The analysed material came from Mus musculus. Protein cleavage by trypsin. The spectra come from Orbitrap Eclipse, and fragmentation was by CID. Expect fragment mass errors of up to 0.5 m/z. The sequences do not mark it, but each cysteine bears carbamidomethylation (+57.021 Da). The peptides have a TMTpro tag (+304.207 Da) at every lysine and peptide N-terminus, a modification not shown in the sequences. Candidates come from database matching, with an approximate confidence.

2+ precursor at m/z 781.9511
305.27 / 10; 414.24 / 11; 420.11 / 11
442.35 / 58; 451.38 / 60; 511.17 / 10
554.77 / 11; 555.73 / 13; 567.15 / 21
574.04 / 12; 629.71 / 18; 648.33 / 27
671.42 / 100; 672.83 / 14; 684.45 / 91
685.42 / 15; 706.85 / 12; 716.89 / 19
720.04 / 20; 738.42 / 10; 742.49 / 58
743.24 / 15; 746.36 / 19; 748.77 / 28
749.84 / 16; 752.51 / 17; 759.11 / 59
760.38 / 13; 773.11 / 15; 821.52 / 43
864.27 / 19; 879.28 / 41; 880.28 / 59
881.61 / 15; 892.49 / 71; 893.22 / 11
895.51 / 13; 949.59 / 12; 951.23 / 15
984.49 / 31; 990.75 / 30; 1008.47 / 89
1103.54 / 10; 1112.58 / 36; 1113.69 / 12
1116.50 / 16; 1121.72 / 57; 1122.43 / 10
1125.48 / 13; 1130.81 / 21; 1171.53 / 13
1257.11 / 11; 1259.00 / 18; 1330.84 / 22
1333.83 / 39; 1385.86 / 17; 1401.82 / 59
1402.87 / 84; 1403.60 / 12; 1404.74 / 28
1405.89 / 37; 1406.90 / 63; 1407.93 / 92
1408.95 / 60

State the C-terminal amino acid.
K, lysine.

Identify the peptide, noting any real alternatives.
1. HLEHAGYK (near certain, 99%)

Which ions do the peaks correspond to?
414.24 = a1, 442.35 = b1, 451.38 = y1, 671.42 = y3, 684.45 = b3, 685.42 = b3 M+1, 742.49 = y4, 773.11 = p-H2O++, 821.52 = b4, 892.49 = b5, 949.59 = b6, 1008.47 = y6, 1112.58 = b7, 1113.69 = b7 M+1, 1121.72 = y7